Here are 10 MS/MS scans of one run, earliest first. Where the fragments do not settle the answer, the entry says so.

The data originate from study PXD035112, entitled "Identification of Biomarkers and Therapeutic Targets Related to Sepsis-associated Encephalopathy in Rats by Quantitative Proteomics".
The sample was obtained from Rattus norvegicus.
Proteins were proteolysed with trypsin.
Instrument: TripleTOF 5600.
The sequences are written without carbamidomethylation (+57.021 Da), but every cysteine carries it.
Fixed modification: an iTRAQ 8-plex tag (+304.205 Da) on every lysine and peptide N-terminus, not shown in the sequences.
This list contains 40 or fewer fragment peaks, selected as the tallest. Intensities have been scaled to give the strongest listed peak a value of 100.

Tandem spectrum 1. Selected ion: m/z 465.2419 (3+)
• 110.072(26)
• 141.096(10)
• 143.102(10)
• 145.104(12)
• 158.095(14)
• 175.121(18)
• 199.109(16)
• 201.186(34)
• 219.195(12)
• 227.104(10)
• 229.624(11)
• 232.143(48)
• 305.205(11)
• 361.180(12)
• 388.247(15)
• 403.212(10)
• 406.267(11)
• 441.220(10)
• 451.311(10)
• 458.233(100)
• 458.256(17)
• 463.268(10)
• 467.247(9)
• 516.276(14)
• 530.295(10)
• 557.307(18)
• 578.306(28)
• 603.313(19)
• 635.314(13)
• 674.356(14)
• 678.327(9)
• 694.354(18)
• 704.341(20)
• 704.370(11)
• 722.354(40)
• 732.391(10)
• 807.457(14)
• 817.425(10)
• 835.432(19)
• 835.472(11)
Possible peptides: no confident match

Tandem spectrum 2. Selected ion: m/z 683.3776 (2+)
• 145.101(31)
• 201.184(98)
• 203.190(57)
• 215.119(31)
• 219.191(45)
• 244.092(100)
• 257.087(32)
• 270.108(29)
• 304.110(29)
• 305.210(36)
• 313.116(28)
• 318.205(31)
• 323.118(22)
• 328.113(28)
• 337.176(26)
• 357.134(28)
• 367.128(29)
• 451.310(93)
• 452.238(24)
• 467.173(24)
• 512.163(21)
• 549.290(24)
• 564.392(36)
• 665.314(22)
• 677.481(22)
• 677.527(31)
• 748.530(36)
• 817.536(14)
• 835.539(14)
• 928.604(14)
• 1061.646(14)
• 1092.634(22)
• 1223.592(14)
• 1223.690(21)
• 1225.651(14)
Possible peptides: no reliable match

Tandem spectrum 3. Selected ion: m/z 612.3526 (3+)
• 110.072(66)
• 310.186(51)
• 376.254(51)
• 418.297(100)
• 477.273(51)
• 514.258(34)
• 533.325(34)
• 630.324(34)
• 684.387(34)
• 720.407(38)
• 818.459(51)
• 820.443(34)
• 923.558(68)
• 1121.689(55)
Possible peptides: no confident match

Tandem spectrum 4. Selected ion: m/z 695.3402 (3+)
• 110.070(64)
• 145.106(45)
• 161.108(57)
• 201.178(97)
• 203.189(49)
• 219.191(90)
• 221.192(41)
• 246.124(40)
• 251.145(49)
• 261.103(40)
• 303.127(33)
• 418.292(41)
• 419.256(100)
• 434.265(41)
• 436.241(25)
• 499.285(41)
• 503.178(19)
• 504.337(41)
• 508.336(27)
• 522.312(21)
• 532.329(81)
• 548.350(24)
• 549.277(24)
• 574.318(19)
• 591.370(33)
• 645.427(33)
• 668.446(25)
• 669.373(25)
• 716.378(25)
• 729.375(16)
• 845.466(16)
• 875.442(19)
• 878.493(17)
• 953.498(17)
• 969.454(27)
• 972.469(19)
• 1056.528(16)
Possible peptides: not identified

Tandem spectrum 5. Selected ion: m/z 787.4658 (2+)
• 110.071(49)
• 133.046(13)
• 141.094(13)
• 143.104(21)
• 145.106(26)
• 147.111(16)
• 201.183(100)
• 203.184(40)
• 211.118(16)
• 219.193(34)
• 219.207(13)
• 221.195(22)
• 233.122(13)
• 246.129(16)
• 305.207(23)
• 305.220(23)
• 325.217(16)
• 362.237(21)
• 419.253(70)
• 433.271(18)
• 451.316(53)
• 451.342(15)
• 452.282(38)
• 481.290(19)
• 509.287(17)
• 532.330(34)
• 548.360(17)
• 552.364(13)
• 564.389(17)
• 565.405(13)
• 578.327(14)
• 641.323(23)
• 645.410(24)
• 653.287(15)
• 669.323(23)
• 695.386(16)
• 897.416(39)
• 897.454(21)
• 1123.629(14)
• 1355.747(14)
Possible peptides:
#1 GFCIDILK (confidence 35%)
#2 another sequence or form (confidence 65%)
Peaks accounted for: 451.316 = y1 | 362.237 = b1 | 669.323 = b3 | 897.454 = b5 | 1123.629 = b7

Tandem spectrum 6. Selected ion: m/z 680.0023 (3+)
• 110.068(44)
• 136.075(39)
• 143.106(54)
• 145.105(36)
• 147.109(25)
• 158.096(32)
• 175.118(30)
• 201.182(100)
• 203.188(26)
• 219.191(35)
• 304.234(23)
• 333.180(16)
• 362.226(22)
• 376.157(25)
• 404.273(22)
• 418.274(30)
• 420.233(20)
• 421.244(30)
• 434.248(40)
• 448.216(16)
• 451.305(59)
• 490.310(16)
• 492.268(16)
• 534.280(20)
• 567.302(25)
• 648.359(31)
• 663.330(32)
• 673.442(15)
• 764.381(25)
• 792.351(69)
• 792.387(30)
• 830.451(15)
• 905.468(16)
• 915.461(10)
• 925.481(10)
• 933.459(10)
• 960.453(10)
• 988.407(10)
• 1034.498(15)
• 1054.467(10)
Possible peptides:
#1 ENDEIEAGIDGVVSMR (confidence 75%)
#2 another sequence or form (confidence 25%)
Peaks accounted for: 175.118 = y1 | 492.268 = y4 | 648.359 = y6 | 434.248 = b1 | 663.330 = b3 | 792.387 = b4 | 905.468 = b5 | 1034.498 = b6 | 158.096 = y1-NH3 | 915.461 = y9-H2O | 764.381 = a4

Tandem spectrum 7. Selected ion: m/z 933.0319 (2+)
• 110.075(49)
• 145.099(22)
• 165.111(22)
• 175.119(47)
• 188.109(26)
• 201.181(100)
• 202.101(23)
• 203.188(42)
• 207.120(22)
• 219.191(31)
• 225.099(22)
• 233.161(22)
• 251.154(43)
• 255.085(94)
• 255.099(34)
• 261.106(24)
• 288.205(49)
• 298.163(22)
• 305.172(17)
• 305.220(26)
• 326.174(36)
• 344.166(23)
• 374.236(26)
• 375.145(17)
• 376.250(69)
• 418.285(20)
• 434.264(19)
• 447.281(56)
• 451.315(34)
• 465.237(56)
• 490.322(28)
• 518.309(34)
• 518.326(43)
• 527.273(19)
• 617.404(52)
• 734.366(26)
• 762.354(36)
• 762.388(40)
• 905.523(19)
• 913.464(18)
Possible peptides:
#1 AAAAELERRYPGTR (confidence 70%)
#2 another sequence or form (confidence 30%)
Peaks accounted for: 175.119 = y1 | 905.523 = y7 | 376.250 = b1 | 447.281 = b2 | 518.326 = b3 | 490.322 = a3

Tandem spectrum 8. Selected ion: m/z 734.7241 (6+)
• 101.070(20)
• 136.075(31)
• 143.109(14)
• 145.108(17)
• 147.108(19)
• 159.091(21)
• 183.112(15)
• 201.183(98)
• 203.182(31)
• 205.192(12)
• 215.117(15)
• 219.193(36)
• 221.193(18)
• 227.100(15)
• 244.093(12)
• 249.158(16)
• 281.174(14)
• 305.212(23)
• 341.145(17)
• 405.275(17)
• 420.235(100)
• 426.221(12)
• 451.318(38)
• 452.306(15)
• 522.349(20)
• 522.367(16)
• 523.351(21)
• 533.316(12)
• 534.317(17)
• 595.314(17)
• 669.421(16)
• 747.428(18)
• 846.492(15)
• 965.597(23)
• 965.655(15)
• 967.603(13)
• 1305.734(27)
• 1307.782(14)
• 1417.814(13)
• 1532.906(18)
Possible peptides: no confident match

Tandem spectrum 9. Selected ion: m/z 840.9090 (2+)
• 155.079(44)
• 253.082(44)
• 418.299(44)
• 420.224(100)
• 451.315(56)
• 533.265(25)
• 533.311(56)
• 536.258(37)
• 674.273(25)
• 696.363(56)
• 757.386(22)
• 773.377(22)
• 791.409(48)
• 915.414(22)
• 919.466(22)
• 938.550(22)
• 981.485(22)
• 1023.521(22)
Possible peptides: no peptide assigned

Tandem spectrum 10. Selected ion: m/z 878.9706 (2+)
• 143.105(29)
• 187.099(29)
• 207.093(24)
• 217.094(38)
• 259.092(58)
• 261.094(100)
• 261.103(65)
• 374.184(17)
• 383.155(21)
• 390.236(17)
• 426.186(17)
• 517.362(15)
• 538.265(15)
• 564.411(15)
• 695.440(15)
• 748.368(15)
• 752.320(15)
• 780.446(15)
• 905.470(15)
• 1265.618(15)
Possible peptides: unassigned